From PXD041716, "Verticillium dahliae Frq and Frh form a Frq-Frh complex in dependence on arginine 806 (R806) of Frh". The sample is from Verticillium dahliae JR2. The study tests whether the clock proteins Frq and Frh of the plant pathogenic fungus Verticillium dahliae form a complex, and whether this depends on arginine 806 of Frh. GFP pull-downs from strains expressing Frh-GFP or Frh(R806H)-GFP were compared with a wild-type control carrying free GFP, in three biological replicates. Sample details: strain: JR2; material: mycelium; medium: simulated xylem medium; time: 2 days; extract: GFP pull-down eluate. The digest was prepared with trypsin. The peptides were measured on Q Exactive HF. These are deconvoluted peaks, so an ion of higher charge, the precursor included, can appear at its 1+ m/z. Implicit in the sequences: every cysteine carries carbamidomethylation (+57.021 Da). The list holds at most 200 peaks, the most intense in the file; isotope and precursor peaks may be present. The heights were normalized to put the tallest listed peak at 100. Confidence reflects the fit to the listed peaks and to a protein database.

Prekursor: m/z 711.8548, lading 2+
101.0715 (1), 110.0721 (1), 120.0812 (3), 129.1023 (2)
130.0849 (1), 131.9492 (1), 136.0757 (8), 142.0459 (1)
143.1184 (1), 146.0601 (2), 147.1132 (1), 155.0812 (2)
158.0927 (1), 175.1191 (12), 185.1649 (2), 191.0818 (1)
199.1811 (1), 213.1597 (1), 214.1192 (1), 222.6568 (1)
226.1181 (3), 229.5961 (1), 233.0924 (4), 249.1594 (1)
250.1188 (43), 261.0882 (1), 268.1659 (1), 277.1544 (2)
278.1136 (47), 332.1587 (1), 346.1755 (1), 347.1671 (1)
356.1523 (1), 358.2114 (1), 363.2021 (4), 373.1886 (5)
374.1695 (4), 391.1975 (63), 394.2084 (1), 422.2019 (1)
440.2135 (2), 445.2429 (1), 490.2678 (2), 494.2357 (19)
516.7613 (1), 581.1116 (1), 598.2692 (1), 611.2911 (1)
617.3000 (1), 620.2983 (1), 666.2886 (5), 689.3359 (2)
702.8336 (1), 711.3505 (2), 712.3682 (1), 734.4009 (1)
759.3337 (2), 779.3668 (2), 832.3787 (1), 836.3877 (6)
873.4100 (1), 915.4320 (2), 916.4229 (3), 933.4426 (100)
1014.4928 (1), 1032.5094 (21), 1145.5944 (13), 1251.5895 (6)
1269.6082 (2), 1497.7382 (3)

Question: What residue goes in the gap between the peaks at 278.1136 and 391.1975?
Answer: They sit 113.0839 apart, and that matches leucine or isoleucine (L/I) (residue mass 113.0841).

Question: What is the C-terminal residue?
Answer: R (arginine).

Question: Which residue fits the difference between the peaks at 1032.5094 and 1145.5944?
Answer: gap=113.0850; residue=leucine or isoleucine (L/I); residue mass=113.0841

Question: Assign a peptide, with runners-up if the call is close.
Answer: NYIVPGLGDFGDR
Match probability: 99%
Also possible: none close

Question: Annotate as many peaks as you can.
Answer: immonium F (120.0812), immonium Y (136.0757), int(PG) (155.0812), y1-NH3 (158.0927), y1 (175.1191), int(IV-CO) (185.1649), int(IV) (213.1597), int(YI-CO) (249.1594), a2 (250.1188), b2-NH3 (261.0882), int(PGL) (268.1659), int(YI) (277.1544), b2 (278.1136), y3 (347.1671), a3 (363.2021), b3-H2O (373.1886), b3-NH3 (374.1695), b3 (391.1975), int(PGLGD) (440.2135), b4 (490.2678), y4 (494.2357), y10++ (516.7613), y6 (666.2886), y7 (779.3668), y8 (836.3877), y9-H2O (915.4320), y9-NH3 (916.4229), y9 (933.4426), y10-H2O (1014.4928), y10 (1032.5094), y11 (1145.5944)

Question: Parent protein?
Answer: uracil phosphoribosyltransferase (VDGE_30567, A0A2J8DZY6), residues 233 to 245 (not unique: other genes encoding it, 1).